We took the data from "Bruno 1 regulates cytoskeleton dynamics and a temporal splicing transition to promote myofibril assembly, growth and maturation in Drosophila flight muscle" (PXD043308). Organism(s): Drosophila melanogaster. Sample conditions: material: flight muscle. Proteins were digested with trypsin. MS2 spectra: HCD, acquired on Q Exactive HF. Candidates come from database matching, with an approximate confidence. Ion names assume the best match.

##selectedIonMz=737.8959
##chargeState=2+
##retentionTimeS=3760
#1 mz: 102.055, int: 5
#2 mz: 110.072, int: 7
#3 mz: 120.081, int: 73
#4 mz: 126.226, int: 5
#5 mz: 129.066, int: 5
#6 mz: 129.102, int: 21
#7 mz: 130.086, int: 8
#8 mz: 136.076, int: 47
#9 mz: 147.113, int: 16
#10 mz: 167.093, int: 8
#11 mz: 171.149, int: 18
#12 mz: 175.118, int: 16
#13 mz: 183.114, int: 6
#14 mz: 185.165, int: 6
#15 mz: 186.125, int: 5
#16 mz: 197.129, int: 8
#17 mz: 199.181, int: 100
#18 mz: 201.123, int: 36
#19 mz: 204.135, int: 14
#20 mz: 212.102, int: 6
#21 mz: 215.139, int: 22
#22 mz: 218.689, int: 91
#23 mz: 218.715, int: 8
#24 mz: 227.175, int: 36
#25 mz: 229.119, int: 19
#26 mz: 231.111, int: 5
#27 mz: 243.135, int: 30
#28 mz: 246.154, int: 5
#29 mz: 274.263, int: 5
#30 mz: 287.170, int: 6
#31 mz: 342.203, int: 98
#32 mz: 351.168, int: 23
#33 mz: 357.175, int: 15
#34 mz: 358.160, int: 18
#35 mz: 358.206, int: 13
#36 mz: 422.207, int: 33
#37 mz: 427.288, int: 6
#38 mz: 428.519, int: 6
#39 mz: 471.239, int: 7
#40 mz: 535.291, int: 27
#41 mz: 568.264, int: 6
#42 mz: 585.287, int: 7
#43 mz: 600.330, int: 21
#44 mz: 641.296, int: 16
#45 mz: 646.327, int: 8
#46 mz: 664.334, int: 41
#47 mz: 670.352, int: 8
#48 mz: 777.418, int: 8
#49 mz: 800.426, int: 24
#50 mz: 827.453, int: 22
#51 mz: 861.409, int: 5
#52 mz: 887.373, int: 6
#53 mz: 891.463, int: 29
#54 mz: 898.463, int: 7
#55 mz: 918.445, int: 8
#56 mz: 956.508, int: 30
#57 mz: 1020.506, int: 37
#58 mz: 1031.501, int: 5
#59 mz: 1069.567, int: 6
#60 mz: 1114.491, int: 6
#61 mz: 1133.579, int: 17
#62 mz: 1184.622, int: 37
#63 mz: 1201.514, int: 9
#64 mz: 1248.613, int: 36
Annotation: 199.181 -> a2; 342.203 -> b3; 664.334 -> y6; 1184.622 -> y11-CH4SO; 1020.506 -> y9; 227.175 -> b2; 1248.613 -> y11; 201.123 -> internal LD-CO; 422.207 -> y4; 956.508 -> y9-CH4SO; 243.135 -> internal IE; 891.463 -> y8; 535.291 -> y5; 351.168 -> y3; 215.139 -> internal IE-CO; 129.102 -> y1-H2O; 229.119 -> internal LD; 358.160 -> internal DIE; 1133.579 -> y10; 147.113 -> y1; 357.175 -> internal IEN; 204.135 -> y2; 358.206 -> y4-CH4SO; 646.327 -> y6-H2O; 130.086 -> y1-NH3; 777.418 -> y7; 287.170 -> y3-CH4SO; 186.125 -> y2-H2O; 102.055 -> immonium E
Putative IDs:
1) ILDIENIELAM[+15.9949]GK, confident
Modified residues: oxidation on M11; Monoisotopic mass: 1473.7749 Da; Error: +1.6 ppm; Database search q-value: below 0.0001; Order not shown by the fragments: none